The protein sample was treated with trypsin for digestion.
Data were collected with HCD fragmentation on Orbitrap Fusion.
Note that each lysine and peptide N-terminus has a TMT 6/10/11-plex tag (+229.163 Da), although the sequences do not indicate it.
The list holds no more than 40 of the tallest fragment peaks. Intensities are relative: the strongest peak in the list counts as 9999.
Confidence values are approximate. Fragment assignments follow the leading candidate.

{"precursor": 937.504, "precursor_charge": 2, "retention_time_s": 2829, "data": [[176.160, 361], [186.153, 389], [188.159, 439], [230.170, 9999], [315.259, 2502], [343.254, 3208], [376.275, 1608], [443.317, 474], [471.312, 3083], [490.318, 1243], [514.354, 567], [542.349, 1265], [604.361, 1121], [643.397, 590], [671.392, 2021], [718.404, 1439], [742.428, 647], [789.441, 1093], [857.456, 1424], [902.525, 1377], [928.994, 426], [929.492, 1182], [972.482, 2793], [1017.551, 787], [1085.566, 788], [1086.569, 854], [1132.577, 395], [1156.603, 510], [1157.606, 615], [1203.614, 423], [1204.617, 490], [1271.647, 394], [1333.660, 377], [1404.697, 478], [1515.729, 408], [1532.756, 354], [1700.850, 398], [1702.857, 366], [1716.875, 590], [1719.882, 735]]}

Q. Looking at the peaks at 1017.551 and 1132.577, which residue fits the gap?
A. The gap amounts to 115.026; the matching residue is aspartate (D) at residue mass 115.027.

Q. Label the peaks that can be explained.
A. 376.275 -> y(1) | 490.318 -> y(2) | 604.361 -> y(3) | 718.404 -> y(4) | 789.441 -> y(5) | 902.525 -> y(6) | 1017.551 -> y(7) | 1132.577 -> y(8) | 1203.614 -> y(9) | 343.254 -> b(1) | 471.312 -> b(2) | 542.349 -> b(3) | 671.392 -> b(4) | 742.428 -> b(5) | 857.456 -> b(6) | 972.482 -> b(7) | 1085.566 -> b(8) | 1156.603 -> b(9) | 315.259 -> a(1) | 443.317 -> a(2) | 514.354 -> a(3) | 643.397 -> a(4) | 928.994 -> precursor-NH3^2 | 230.170 -> intact tag | 1086.569 -> b(8)+i | 1157.606 -> b(9)+i | 1204.617 -> y(9)+i

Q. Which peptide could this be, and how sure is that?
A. IQAEADDLANNNK
Match probability: 0.99

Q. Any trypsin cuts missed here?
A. Missed sites: 0.

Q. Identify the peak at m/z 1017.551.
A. m/z 1017.551, ion y(7), the last 7 residues (DLANNNK), charge 1+.

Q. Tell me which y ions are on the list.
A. y1, y2, y3, y4, y5, y6, y7, y8 and y9.

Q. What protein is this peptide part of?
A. Laminin subunit beta-1 (LanB1, P11046), residues 1370 to 1382.